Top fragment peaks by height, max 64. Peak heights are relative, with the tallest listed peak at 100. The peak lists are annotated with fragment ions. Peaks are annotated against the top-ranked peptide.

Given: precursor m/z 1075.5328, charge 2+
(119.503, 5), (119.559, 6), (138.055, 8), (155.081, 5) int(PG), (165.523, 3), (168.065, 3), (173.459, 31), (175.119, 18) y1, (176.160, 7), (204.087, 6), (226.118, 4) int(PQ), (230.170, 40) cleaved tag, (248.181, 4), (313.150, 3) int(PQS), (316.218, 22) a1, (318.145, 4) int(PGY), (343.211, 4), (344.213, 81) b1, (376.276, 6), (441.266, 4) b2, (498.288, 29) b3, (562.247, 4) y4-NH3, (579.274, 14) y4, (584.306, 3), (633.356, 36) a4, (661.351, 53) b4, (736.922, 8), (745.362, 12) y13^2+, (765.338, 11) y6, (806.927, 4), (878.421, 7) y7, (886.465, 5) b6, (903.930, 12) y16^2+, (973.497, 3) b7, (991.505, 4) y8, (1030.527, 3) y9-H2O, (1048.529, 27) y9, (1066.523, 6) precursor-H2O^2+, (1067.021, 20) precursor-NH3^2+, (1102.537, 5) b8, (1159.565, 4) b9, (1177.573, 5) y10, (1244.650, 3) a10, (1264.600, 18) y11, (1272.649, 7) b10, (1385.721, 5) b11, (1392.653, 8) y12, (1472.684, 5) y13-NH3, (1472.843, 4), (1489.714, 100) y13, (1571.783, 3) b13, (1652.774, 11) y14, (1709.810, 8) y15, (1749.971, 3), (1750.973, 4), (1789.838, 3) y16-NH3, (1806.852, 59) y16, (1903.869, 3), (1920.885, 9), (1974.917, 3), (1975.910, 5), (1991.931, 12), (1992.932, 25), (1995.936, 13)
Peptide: (tmt)-NPGYPQSEGLLGEC(cam)MIR
Assignment confidence: near certain
PTMs: a TMT 6/10/11-plex tag on the N-terminus and carbamidomethylation on C14
Chemical formula: C89[13C]4H149N24[15N]O29S2
Mass error: +0.5 ppm
Bonds covered: 13 of 16
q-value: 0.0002
Protein match: Endophilin-A2 (SH3GL1, Q99961)
Location: 83-99
Protein's organism: Homo sapiens
Precursor neutral mass: 2149.051 Da
Order not shown by the fragments: G12-E13, C14-I16

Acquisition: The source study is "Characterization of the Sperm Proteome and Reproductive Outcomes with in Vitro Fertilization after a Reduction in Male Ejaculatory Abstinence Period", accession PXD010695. The sample was taken from Homo sapiens. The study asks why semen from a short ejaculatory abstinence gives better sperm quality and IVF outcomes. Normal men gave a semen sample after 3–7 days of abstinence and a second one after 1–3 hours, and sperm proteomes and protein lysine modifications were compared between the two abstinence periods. Cleavage enzyme: trypsin. Instrument and fragmentation method: Orbitrap Fusion, HCD.